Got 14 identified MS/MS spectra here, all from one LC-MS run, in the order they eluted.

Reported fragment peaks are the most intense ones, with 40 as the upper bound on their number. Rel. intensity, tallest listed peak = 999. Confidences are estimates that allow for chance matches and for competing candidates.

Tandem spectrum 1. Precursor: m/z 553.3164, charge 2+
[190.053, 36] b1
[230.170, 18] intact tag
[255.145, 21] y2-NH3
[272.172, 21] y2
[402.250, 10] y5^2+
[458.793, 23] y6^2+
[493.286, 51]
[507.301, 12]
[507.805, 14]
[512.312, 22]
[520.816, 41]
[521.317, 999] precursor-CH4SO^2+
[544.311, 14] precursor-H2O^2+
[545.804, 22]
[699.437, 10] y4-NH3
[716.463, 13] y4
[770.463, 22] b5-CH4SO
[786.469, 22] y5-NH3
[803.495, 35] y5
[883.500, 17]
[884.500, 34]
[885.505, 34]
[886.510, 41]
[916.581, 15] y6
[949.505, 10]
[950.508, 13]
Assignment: [+42.0106]-M[+15.9949]ISSK[+229.1629]PR
Assignment confidence: probable
Not ruled out: none in contention
Organism: Homo sapiens

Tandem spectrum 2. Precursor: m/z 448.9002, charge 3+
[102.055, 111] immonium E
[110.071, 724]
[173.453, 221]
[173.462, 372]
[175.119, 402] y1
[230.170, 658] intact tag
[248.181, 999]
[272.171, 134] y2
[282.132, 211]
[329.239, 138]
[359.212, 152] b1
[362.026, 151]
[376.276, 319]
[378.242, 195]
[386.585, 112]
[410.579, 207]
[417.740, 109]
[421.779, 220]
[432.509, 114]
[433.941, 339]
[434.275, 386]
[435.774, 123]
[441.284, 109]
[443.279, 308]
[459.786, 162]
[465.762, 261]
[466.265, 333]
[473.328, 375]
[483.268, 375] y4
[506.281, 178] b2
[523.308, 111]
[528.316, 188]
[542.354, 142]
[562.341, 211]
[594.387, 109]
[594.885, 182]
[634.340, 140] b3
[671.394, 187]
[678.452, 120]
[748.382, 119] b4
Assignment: [+229.1629]-EFQNNPNPR
Assignment confidence: probable
Not ruled out: none in contention
Organism: Homo sapiens

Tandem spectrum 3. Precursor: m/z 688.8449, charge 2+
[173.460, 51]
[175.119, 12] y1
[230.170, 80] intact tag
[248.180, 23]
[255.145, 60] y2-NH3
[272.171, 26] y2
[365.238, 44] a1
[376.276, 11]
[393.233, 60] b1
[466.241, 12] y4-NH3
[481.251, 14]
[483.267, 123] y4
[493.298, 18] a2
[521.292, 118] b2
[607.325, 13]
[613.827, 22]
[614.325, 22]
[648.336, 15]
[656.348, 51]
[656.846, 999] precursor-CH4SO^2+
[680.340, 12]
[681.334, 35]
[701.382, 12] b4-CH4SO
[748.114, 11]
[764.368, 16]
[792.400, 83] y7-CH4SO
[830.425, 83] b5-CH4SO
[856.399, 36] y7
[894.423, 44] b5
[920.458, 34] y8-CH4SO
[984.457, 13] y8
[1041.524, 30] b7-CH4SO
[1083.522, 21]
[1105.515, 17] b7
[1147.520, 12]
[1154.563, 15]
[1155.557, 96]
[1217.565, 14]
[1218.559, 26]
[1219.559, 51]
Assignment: [+229.1629]-YQPM[+15.9949]EPNPR
Assignment confidence: confident
Not ruled out: none in contention
Organism: Homo sapiens

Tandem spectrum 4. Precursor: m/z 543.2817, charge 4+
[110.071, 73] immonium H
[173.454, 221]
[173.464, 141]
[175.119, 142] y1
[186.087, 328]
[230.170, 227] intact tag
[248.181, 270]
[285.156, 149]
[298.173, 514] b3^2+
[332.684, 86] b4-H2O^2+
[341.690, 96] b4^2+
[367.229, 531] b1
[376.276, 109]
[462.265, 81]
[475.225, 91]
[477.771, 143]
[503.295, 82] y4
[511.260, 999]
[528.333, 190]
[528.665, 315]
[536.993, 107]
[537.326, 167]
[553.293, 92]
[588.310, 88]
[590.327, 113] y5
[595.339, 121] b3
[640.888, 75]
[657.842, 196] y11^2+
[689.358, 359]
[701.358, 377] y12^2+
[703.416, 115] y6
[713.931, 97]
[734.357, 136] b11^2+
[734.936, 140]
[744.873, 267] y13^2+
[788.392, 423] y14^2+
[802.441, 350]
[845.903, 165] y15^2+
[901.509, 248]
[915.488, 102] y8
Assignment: [+229.1629]-HLDSSSNERPDISSIQR
Assignment confidence: confident
Not ruled out: none in contention
Organism: Homo sapiens

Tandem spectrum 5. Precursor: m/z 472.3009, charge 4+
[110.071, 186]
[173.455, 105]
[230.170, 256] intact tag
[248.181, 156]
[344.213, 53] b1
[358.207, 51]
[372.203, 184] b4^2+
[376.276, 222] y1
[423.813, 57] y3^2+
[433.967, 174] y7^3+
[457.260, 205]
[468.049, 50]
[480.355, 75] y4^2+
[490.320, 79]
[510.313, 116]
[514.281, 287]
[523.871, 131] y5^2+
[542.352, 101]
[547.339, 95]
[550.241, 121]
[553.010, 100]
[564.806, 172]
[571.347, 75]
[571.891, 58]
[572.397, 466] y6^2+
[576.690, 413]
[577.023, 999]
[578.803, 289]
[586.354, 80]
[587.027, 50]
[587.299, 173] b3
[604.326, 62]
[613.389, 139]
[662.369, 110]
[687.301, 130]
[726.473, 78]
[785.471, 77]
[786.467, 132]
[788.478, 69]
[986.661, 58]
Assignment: [+229.1629]-NQDRPSLLK[+229.1629]K[+229.1629]
Assignment confidence: confident
Not ruled out: none in contention
Organism: Homo sapiens
Likely also present: [+229.1629]-LAQALHQC[+57.0215]SR, charge 3, m/z 471.59; its peaks: b3 542.35, y4 550.24, b4 613.39, y5 687.30, b5 726.47

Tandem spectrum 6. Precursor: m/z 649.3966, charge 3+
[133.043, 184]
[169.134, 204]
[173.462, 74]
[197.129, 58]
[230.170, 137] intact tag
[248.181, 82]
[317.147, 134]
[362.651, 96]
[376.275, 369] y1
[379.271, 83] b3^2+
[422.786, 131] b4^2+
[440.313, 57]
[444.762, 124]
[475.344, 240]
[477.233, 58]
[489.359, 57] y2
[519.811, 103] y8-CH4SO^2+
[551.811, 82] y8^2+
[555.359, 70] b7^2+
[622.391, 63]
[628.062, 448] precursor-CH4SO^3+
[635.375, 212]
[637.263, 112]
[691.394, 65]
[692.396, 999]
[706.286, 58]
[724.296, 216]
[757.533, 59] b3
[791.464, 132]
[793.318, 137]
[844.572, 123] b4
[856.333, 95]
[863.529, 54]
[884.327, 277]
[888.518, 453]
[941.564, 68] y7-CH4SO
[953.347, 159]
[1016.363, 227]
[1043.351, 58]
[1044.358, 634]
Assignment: [+229.1629]-K[+229.1629]AVSPPASNM[+15.9949]LK[+229.1629]
Assignment confidence: probable
Not ruled out: none in contention
Organism: Homo sapiens

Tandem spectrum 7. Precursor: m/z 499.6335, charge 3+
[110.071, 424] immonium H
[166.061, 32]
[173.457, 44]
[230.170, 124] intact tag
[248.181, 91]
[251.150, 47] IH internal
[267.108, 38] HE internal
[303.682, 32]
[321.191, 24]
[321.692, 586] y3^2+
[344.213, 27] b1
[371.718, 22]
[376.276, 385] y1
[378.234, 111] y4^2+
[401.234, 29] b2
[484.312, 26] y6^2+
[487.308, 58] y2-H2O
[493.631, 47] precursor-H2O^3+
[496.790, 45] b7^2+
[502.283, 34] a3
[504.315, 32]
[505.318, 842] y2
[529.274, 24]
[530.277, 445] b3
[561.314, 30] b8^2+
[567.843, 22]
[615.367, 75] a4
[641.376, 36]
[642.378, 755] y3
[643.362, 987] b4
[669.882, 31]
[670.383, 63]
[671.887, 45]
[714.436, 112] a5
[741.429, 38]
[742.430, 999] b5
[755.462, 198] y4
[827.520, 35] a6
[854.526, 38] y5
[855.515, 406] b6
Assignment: [+229.1629]-NGELVIHEK[+229.1629]
Assignment confidence: confident
Not ruled out: none in contention
Organism: Homo sapiens

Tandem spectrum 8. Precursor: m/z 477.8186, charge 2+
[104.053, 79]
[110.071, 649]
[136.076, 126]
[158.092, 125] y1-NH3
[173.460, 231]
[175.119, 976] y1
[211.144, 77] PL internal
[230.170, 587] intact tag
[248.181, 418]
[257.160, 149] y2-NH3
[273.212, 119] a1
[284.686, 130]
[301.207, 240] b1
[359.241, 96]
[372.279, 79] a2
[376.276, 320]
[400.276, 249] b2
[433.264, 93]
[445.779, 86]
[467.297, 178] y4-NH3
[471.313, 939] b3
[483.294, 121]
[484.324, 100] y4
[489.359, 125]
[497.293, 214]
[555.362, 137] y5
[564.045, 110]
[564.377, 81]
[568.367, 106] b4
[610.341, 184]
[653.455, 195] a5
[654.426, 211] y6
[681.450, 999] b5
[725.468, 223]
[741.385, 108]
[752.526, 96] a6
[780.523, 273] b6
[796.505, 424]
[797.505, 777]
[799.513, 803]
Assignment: [+229.1629]-AVAPLVR
Assignment confidence: confident
Not ruled out: none in contention
Organism: Homo sapiens

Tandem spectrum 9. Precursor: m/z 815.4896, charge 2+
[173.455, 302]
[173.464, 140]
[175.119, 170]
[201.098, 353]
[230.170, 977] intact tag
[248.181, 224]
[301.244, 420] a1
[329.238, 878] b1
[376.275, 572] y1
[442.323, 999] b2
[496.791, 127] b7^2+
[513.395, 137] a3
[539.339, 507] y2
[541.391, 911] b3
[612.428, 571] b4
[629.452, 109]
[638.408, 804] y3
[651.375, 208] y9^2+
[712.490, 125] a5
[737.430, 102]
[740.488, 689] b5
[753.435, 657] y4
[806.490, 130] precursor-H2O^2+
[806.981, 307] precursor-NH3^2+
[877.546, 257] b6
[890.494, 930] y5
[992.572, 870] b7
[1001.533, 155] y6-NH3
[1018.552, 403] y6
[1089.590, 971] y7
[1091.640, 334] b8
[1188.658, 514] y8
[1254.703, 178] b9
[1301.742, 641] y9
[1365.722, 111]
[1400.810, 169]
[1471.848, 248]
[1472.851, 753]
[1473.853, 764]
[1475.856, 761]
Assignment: [+229.1629]-VLVAQHDVYK[+229.1629]
Assignment confidence: confident
Not ruled out: none in contention
Organism: Homo sapiens

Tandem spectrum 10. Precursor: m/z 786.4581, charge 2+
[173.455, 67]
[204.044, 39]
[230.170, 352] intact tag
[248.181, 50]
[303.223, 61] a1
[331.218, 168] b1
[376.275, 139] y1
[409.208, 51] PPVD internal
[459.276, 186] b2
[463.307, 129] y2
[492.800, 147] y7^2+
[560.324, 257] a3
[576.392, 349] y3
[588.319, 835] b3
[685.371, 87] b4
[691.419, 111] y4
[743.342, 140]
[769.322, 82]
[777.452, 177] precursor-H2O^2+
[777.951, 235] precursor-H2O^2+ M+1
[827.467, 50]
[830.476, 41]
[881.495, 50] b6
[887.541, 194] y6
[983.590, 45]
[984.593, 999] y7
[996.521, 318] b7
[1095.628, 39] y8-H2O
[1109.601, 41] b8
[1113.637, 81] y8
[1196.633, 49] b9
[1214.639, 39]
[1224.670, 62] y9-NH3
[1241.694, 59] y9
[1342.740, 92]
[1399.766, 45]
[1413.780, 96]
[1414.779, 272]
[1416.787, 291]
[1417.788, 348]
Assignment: [+229.1629]-TQEPPVDLSK[+229.1629]
Assignment confidence: confident
Not ruled out: none in contention
Organism: Homo sapiens

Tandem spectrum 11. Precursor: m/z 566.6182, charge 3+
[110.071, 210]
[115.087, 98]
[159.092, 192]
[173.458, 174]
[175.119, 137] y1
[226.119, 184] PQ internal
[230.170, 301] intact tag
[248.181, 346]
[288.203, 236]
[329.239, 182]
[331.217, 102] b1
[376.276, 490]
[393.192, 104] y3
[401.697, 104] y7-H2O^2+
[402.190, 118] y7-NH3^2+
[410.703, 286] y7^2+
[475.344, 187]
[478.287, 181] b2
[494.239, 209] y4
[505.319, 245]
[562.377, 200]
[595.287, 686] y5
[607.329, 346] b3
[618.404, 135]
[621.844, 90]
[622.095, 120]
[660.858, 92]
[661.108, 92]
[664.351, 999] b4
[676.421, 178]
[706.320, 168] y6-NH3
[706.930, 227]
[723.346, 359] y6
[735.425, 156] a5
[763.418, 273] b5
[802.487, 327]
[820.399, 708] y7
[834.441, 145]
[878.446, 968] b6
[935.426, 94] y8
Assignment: [+229.1629]-TFEGVDPQTTSMR
Assignment confidence: confident
Not ruled out: none in contention
Organism: Homo sapiens

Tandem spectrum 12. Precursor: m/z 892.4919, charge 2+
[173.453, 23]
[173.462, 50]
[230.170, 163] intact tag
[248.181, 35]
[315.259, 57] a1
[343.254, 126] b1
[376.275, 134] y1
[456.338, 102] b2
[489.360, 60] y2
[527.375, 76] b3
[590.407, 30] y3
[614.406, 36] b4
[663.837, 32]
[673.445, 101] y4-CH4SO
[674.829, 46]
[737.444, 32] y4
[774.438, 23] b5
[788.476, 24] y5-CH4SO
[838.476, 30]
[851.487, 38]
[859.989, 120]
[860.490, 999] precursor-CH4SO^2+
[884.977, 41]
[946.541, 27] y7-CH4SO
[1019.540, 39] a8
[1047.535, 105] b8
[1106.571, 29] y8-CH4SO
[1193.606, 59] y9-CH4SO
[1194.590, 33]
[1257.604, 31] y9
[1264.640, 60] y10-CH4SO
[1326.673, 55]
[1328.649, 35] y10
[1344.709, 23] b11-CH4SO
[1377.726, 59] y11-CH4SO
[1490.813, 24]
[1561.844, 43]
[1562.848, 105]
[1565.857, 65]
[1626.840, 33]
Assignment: [+229.1629]-LLASC[+57.0215]SADM[+15.9949]TIK[+229.1629]
Assignment confidence: confident
Not ruled out: none in contention
Organism: Homo sapiens

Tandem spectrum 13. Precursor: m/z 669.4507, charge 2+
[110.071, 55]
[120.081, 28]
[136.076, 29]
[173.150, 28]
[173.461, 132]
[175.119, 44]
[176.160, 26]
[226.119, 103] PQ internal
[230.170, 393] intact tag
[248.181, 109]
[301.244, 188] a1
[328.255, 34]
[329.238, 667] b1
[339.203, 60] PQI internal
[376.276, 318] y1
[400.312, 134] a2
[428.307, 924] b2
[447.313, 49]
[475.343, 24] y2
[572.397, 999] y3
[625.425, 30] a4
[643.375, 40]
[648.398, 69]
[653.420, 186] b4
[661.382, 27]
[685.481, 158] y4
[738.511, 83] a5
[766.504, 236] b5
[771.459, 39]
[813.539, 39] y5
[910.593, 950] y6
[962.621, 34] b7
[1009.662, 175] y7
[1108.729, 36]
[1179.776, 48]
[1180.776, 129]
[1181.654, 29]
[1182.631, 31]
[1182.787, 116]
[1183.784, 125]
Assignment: [+229.1629]-VVPQIPVK[+229.1629]
Assignment confidence: confident
Not ruled out: none in contention
Organism: Homo sapiens

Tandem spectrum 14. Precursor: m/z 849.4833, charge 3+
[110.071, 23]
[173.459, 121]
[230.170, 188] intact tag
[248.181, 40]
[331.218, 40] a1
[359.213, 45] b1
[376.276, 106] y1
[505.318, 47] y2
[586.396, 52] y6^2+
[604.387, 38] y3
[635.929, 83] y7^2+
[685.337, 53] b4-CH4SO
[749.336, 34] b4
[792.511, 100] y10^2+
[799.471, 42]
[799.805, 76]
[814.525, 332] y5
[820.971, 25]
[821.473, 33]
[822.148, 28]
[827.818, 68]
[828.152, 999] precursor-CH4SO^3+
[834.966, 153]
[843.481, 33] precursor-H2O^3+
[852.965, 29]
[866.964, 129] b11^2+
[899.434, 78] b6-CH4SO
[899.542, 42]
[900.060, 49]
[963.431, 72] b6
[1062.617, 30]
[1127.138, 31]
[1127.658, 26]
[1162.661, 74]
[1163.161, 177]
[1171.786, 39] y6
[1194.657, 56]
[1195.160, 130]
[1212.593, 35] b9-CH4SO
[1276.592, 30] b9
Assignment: [+229.1629]-EM[+15.9949]QDVDLAEVK[+229.1629]PLVEK[+229.1629]
Assignment confidence: confident
Not ruled out: none in contention
Organism: Homo sapiens

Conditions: Sample source (organism): Homo sapiens. The sample: material: sperm from semen; clinical group: normal. The enzyme used for digestion was trypsin. MS2 spectra: HCD, acquired on Orbitrap Fusion.